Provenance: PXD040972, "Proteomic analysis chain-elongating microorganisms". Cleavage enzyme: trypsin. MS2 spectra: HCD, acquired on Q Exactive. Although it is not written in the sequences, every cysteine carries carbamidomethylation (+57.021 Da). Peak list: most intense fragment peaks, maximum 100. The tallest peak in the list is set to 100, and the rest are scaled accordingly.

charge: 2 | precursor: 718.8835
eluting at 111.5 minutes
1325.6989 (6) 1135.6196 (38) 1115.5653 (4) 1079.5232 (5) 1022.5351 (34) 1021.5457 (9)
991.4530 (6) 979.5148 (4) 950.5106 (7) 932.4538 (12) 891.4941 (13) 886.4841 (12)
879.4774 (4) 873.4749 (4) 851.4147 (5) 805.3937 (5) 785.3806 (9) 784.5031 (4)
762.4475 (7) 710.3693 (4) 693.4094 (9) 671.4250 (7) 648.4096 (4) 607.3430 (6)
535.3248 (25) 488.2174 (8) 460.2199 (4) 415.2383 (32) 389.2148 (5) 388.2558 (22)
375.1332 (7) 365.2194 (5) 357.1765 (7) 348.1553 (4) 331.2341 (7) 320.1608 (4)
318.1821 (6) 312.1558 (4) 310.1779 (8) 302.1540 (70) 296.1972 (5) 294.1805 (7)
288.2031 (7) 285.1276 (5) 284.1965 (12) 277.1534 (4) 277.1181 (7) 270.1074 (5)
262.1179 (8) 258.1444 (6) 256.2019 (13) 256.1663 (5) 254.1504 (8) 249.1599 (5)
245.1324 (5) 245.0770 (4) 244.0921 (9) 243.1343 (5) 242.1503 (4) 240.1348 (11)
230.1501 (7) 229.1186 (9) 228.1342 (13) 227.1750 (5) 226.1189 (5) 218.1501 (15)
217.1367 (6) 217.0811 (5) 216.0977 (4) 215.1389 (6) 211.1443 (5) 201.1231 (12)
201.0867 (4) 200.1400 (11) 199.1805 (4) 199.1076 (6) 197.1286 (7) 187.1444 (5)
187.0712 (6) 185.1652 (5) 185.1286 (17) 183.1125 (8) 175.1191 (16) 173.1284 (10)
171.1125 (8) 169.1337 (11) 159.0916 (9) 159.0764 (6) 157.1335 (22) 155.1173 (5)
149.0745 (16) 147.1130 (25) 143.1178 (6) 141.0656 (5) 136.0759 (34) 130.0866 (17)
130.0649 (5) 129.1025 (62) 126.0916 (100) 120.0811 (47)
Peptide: (ac)-MKLMENIFGLAK
Confidence in the match: likely
Also possible: MK(ac)LMENIFGLAK - unlikely
Precursor neutral mass: 1435.752 Da
Annotation, taking the likeliest candidate: 147.1130 (y1), 218.1501 (y2), 331.2341 (y3), 388.2558 (y4), 535.3248 (y5), 648.4096 (y6), 762.4475 (y7), 891.4941 (y8), 1022.5351 (y9), 1135.6196 (y10), 302.1540 (b2), 415.2383 (b3), 129.1025 (y1-H2O), 130.0866 (y1-NH3), 200.1400 (y2-H2O), 201.1231 (y2-NH3), 285.1276 (b2-NH3), 710.3693 (precursor-NH3++), 242.1503 (GLA internal), 318.1821 (IFG internal), 357.1765 (ENI internal), 375.1332 (MEN internal), 488.2174 (LMEN internal), 120.0811 (imm F)